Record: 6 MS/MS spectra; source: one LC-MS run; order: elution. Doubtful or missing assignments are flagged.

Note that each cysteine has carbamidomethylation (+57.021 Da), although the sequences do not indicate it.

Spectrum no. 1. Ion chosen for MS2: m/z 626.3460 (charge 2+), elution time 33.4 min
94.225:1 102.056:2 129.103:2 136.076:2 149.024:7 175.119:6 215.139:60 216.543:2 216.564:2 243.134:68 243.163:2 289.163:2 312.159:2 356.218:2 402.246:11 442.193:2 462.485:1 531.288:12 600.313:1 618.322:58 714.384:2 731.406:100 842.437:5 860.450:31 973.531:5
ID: FGKDAVLELMK picked at isotope +1
Conf.: 0.35
Close rivals: another sequence or form 0.65
Peak labels:
94.225 1 none
102.056 2 imm E
129.103 2 y1-H2O
136.076 2 none
149.024 7 none
175.119 6 none
215.139 60 int(LE-CO)
216.543 2 none
216.564 2 none
243.134 68 int(LE)
243.163 2 none
289.163 2 none
312.159 2 none
356.218 2 int(LEL)
402.246 11 none
442.193 2 none
462.485 1 none
531.288 12 none
600.313 1 b6-H2O
618.322 58 b6
714.384 2 b7-NH3
731.406 100 b7
842.437 5 b8-H2O
860.450 31 b8
973.531 5 b9

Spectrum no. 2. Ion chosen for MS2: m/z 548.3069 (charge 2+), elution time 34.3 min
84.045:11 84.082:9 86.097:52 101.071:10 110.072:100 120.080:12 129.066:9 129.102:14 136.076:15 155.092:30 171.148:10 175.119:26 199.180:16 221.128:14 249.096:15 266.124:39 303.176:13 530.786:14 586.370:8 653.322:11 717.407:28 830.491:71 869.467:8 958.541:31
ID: HQLMAGLGLR
Conf.: 0.90
Close rivals: HQIKNQTAR 0.10
The evidence is split between these peptides.
Peak labels (top candidate):
84.045 11 imm Q-NH3
84.082 9 none
86.097 52 imm L/I
101.071 10 imm Q
110.072 100 imm H
120.080 12 none
129.066 9 int(AG)
129.102 14 none
136.076 15 none
155.092 30 none
171.148 10 none
175.119 26 y1
199.180 16 none
221.128 14 none
249.096 15 b2-NH3
266.124 39 b2
303.176 13 none
530.786 14 none
586.370 8 y6
653.322 11 none
717.407 28 y7
830.491 71 y8
869.467 8 none
958.541 31 y9

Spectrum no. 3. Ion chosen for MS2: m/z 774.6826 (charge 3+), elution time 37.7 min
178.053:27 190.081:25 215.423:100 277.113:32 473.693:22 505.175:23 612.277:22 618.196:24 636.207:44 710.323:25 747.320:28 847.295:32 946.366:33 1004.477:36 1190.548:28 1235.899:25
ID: MSGECAPNVSVSVSTSHTTISGGG
Conf.: 0.90
Peak labels:
178.053 27 none
190.081 25 y3
215.423 100 none
277.113 32 y4
473.693 22 none
505.175 23 none
612.277 22 none
618.196 24 b6-H2O
636.207 44 b6
710.323 25 none
747.320 28 none
847.295 32 b8
946.366 33 b9
1004.477 36 none
1190.548 28 y13
1235.899 25 none

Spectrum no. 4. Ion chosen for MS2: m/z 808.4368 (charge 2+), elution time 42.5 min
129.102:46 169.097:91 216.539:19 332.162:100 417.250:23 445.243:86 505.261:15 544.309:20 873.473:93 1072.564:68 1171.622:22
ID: PAYLVAQPSAITGEAK
Conf.: 0.90
Peak labels:
129.102 46 y1-H2O
169.097 91 b2
216.539 19 none
332.162 100 b3
417.250 23 a4
445.243 86 b4
505.261 15 y5
544.309 20 b5
873.473 93 y9
1072.564 68 y11
1171.622 22 y12

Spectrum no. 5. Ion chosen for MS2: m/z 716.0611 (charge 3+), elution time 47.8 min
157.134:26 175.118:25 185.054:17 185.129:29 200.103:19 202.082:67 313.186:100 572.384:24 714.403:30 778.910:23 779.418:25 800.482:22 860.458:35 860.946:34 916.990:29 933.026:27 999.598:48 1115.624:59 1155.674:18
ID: IAQIYEGTNGVQALDLVGRK picked at isotope +1
Conf.: 0.90
Peak labels:
157.134 26 a2
175.118 25 none
185.054 17 none
185.129 29 b2
200.103 19 int(AQ)
202.082 67 none
313.186 100 b3
572.384 24 y5
714.403 30 y14++
778.910 23 y15++
779.418 25 y15++ isotope
800.482 22 none
860.458 35 y16++
860.946 34 none
916.990 29 y17++
933.026 27 none
999.598 48 y9
1115.624 59 none
1155.674 18 y11

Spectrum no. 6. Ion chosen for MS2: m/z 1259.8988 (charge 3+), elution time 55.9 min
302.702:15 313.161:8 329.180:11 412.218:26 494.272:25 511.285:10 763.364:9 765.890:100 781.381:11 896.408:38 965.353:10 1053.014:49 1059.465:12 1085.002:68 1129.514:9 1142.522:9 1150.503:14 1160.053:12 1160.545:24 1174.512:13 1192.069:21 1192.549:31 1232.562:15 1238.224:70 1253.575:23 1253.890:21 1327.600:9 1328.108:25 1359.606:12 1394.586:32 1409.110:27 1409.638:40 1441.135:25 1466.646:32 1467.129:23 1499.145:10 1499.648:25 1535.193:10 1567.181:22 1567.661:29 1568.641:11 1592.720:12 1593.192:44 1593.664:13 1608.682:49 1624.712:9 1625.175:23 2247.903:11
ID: TGVATVDHDYGYDVDGVM[Oxidation]GYDFGGFRLETEVGYR picked at isotope +1
Conf.: 0.90
Peak labels:
302.702 15 none
313.161 8 none
329.180 11 b4
412.218 26 b5-H2O
494.272 25 y4
511.285 10 b6-H2O
763.364 9 b8-H2O
765.890 100 y13++
781.381 11 b8
896.408 38 b9
965.353 10 none
1053.014 49 none
1059.465 12 b10
1085.002 68 y19++
1129.514 9 none
1142.522 9 y20++
1150.503 14 none
1160.053 12 none
1160.545 24 none
1174.512 13 none
1192.069 21 none
1192.549 31 none
1232.562 15 none
1238.224 70 precursor-CH4SO+++
1253.575 23 precursor-H2O+++
1253.890 21 precursor-NH3+++
1327.600 9 y24-CH4SO++
1328.108 25 y24-CH4SO++ isotope
1359.606 12 y24++
1394.586 32 b13
1409.110 27 none
1409.638 40 none
1441.135 25 y25++
1466.646 32 none
1467.129 23 none
1499.145 10 none
1499.648 25 none
1535.193 10 none
1567.181 22 y27++
1567.661 29 none
1568.641 11 none
1592.720 12 none
1593.192 44 none
1593.664 13 none
1608.682 49 b15
1624.712 9 y28++
1625.175 23 none
2247.903 11 none

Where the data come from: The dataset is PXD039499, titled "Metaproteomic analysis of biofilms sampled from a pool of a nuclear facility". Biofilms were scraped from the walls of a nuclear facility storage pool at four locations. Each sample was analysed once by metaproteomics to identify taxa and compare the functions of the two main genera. The sample: organism: biofilm bacterial community (Sphingomonas, Caulobacter, Acidovorax); material: biofilm scraped from pool wall; setting: storage pool for radioactive materials in a nuclear facility. Digestion was done with trypsin. Acquisition instrument: Q Exactive HF.